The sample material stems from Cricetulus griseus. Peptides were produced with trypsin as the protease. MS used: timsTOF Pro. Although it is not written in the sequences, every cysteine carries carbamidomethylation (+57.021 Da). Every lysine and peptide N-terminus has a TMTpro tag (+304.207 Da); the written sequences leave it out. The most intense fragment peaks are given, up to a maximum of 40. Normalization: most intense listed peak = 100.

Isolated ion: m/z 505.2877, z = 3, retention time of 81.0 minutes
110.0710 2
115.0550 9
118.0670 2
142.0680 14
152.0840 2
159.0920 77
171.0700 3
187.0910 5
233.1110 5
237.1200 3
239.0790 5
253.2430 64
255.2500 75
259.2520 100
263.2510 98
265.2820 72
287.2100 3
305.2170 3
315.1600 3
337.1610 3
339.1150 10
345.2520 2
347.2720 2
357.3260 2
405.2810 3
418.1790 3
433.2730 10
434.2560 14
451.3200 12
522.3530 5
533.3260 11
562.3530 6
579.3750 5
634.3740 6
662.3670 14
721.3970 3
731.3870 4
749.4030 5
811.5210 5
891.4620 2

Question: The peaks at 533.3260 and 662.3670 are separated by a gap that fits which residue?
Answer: That is a gap of 129.0410, so it matches glutamate (E) (residue mass 129.0426).

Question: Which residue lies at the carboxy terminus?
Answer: Lysine [K].

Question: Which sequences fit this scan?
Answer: EVESWQK
Chance of being right: 99%
Alternative assignments: none close

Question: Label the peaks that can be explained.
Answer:
imm. W	159.0920
intact tag	305.2170
b1	434.2560
y1	451.3200
b2	533.3260
y2-NH3	562.3530
y2	579.3750
a3	634.3740
b3	662.3670
b4-H2O	731.3870
b4	749.4030

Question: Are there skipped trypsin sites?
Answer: Zero missed sites.

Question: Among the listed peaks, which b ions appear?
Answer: b1, b2, b3 and b4.